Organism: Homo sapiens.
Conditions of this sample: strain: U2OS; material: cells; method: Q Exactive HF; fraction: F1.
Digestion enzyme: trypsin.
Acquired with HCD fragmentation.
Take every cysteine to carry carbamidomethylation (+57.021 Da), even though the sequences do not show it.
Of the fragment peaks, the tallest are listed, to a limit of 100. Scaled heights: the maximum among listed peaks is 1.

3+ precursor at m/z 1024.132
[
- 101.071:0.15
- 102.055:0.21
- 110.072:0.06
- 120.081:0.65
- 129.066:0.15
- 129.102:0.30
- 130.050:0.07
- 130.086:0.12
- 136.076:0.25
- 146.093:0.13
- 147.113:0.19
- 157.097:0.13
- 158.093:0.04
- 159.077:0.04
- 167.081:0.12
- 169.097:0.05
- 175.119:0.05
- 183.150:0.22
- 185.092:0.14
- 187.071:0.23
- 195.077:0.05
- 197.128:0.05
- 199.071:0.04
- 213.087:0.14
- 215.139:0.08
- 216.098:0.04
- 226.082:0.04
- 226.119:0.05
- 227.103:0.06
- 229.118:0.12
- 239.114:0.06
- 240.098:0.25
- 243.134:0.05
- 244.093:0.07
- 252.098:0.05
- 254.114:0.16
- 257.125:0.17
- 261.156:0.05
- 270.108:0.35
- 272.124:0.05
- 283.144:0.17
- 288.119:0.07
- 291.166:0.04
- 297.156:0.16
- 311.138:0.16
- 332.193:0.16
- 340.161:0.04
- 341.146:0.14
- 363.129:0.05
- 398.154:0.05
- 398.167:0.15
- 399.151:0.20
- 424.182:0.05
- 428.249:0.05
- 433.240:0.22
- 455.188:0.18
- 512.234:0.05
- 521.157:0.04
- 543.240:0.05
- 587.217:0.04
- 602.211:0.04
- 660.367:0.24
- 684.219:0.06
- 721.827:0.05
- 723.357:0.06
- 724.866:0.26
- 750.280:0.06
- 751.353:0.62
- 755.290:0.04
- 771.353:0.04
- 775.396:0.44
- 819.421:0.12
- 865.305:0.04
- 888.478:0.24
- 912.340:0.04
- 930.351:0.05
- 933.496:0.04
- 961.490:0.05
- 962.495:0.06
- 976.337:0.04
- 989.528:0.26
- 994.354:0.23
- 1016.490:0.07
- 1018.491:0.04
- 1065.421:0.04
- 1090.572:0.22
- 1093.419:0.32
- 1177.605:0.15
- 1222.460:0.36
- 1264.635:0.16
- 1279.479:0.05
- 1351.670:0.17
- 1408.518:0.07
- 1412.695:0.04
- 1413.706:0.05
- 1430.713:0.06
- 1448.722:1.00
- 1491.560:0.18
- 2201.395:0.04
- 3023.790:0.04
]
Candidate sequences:
- YFYEM[Oxidation]DEVEGETLPSSSTTLDNLTANK | 99%
Elemental formula: C132H200N30O52S; Monoisotopic mass: 3069.3649 Da; Observed mass: 3069.374 Da; Stretches of unproven order: Y1-F2, Y3-M5, T12-L13, N22-L23
Ion assignments: imm. E 102.06, imm. F 120.08, y1-H2O 129.10, y1-NH3 130.09, imm. Y 136.08, y1 147.11, internal-PS-CO 157.10, internal-EG-CO 159.08, internal-PS-H2O 167.08, internal-PS 185.09, internal-EG 187.07, internal-TL-H2O 197.13, internal-TL 215.14, internal-EV 229.12, internal-PSS-H2O 254.11, y2 261.16, internal-GET-H2O 270.11, internal-PSS 272.12, a2 283.14, internal-GET 288.12, b2 311.14, y3 332.19, y4 433.24, internal-EM[Oxidation]DE 521.16, internal-FYEM[Oxidation] 587.22, y6 660.37, y14++ 724.87, b5 750.28, y7 775.40, b6 865.31, y8 888.48, b7-CH4SO 930.35, b7-H2O 976.34, y9 989.53, b7 994.35, a8 1065.42, y10 1090.57, b8 1093.42, y11 1177.61, b9 1222.46, y12 1264.64, b10 1279.48, y13 1351.67, b11 1408.52, y14-H2O 1430.71, y14 1448.72, b12-H2O 1491.56